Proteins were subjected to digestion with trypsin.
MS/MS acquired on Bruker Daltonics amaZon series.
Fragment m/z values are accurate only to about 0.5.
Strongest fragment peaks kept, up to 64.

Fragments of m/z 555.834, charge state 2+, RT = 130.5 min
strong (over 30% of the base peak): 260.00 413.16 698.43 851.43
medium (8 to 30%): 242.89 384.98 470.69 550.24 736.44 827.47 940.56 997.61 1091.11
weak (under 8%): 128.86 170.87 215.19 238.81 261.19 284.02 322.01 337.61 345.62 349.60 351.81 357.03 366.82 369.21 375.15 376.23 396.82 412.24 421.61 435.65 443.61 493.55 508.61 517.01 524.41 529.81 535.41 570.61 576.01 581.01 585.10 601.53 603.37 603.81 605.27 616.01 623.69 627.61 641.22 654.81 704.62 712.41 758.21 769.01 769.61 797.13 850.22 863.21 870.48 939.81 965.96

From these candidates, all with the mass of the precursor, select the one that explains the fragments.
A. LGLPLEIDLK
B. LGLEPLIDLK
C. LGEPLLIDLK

Answer: B (LGLEPLIDLK).

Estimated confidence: confident
Fragment annotation: 698.43 = y6, 851.43 = b8, 413.16 = b4, 260.00 = y2, 827.47 = y7, 470.69 = y8++, 940.56 = y8, 736.44 = b7, 997.61 = y9, 375.15 = y3